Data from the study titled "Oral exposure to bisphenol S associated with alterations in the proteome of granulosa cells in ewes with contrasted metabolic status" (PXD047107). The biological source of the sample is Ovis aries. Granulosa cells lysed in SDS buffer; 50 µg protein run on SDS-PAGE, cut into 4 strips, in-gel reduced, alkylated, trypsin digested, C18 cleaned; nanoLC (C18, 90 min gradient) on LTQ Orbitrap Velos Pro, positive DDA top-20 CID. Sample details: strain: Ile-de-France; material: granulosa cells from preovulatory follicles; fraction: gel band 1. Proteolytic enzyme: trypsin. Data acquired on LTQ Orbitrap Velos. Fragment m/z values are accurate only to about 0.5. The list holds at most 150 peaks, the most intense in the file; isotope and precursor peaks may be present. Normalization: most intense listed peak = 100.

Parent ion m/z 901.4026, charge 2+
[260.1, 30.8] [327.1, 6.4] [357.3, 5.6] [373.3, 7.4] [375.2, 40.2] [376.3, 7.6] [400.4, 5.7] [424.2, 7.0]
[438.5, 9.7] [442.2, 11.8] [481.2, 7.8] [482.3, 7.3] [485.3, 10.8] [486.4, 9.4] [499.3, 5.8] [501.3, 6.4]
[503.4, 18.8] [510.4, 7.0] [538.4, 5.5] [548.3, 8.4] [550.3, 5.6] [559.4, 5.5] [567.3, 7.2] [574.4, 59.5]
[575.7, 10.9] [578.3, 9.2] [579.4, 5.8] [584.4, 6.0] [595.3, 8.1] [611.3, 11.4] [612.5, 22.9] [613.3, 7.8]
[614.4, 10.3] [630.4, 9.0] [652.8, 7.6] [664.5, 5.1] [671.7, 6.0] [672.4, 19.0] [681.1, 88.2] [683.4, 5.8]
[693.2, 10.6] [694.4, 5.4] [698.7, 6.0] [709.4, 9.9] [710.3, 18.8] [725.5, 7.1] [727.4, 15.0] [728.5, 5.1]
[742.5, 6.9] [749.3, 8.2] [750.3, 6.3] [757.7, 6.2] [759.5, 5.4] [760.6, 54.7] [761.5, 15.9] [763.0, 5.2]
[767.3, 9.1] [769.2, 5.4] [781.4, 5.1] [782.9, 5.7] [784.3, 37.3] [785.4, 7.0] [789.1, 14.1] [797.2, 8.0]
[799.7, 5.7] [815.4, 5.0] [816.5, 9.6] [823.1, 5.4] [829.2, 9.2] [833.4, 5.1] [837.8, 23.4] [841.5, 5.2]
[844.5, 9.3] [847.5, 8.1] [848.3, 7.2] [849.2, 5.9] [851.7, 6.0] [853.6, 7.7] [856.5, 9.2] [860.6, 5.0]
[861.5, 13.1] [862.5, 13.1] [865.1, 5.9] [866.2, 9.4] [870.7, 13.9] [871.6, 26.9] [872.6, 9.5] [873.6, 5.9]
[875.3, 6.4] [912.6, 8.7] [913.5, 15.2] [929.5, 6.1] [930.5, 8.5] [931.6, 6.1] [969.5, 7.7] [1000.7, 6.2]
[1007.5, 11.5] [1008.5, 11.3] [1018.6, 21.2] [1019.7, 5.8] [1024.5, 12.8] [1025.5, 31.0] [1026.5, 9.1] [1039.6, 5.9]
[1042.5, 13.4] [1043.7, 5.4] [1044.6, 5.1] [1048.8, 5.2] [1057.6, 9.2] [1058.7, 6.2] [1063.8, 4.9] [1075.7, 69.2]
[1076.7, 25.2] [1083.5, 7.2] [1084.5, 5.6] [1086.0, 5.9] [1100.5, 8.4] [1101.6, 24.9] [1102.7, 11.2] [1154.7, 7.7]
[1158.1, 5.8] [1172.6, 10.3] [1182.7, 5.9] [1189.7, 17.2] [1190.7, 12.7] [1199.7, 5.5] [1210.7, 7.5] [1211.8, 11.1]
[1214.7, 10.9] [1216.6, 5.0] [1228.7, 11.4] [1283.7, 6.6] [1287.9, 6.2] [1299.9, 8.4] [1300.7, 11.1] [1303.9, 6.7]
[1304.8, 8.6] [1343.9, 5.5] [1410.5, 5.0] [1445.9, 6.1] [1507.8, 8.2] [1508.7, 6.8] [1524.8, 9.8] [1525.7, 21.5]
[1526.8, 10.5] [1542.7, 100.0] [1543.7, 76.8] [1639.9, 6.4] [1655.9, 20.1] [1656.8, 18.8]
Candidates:
#1 (pyro)-QNTDGNNGEEWAKDLK, 0.99
Modified residues: cyclisation to pyroglutamate on the N-terminus; Formula: C75H112N22O30; Monoisotopic mass: 1800.7915 Da; Precursor error: -0.5 ppm; Intensity explained: 57%; Cleavages seen: 14 of 15; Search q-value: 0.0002; Residues the ladder does not order: Q1-N2
Identified fragments:
260.1	y2+
375.2	y3+
503.4	y4+
574.4	y5+
760.6	y6+
1018.6	y8+
1075.7	y9+
1189.7	y10+
1303.9	y11+
681.1	y12++
789.1	y14++
327.1	b3+
442.2	b4+
499.3	b5+
727.4	b7+
784.3	b8+
913.5	b9+
1042.5	b10+
1228.7	b11+
1542.7	b14+
1655.9	b15+
357.3	y3-H2O+
742.5	y6-H2O+
871.6	y7-H2O+
1000.7	y8-H2O+
1057.6	y9-H2O+
1172.6	y10-NH3+
424.2	b4-H2O+
481.2	b5-H2O+
595.3	b6-H2O+
709.4	b7-H2O+
710.3	b7-NH3+
767.3	b8-NH3+
1024.5	b10-H2O+
1025.5	b10-NH3+
1524.8	b14-H2O+
1525.7	b14-NH3+
376.3	y3+ isotope
728.5	b7+ isotope
761.5	y6+ isotope
785.4	b8+ isotope
872.6	y7-H2O+ isotope
1019.7	y8+ isotope
1026.5	b10-NH3+ isotope
1043.7	b10+ isotope
1076.7	y9+ isotope
1190.7	y10+ isotope
1526.8	b14-NH3+ isotope
1543.7	b14+ isotope
1656.8	b15+ isotope